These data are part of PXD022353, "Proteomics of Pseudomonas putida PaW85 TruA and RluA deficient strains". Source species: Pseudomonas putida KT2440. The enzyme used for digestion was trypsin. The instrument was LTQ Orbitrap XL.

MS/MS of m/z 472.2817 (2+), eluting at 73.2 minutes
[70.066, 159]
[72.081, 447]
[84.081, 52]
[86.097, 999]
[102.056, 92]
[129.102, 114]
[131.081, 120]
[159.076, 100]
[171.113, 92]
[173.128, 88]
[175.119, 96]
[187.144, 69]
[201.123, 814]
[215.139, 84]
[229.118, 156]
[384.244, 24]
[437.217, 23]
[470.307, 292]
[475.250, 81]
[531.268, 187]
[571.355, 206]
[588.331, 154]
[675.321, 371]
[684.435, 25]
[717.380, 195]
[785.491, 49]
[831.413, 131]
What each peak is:
175.119  y1
470.307  y4
571.355  y5
684.435  y6
785.491  y7
159.076  b2
384.244  y7-H2O^2
131.081  a2
187.144  int(TL-CO)
215.139  int(TL)
70.066  P immonium
72.081  V immonium
86.097  L/I immonium
Call: SATLTPVVR, 99%
Elemental formula: C41H74N12O13
Theoretical neutral mass: 942.5498 Da
Mass error: -1.0 ppm
Backbone bonds with an ion: 5 of 8
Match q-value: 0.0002
Protein: 23S rRNA (guanosine-2'-O-)-methyltransferase RlmB (rlmB, Q88DE7)
Location: 133-141
Neutral mass: 942.549 Da